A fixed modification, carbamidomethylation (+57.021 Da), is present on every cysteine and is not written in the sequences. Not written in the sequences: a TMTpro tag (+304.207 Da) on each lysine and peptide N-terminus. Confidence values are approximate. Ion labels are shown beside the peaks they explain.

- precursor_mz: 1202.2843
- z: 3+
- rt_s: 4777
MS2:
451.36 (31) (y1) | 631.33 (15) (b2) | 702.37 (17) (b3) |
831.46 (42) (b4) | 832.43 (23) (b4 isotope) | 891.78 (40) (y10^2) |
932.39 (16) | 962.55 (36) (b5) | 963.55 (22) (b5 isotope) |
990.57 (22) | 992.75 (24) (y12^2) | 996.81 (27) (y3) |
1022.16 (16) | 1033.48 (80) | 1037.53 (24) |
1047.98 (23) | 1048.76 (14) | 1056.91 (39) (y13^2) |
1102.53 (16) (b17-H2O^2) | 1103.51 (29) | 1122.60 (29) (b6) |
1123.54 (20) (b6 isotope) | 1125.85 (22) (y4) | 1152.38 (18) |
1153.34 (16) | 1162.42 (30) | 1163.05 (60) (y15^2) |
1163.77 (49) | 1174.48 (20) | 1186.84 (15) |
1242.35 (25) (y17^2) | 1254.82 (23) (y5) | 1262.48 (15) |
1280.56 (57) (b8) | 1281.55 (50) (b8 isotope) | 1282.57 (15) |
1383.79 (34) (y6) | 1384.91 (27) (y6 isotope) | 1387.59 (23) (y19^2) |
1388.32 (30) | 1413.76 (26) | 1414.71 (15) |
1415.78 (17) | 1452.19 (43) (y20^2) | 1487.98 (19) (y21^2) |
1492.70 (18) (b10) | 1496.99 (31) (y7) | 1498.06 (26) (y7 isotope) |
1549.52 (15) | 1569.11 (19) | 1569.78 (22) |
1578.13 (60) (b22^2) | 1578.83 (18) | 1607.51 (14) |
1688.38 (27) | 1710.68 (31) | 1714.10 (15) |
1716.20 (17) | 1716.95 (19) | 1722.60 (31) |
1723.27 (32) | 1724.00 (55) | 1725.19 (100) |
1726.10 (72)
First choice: YYAEMCASPDQ(+0.98)SDTALLEEELKK
Conf.: 0.80
Not ruled out: YYAEMCASPDQSDTALLEEELKK with an M+1 precursor, probability 0.10
A deamidated peptide is hard to tell from a heavier isotope of the unmodified one.
Protein match: Glucose 1,6-bisphosphate synthase (PGM2L1, Q6PCE3); Location: 578-600; Organism: Homo sapiens

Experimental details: Organism(s): Homo sapiens. Recorded for this sample: material: retina (macular punch inferior to fovea); mixed in multiplex: post-mortem interval 12 h and 18 h, 7 donors; fraction: high pH fraction 23% acetonitrile. Proteins were proteolysed with trypsin. Precursors were fragmented using CID; instrument: Orbitrap Eclipse. Expect fragment mass errors of up to 0.5 m/z.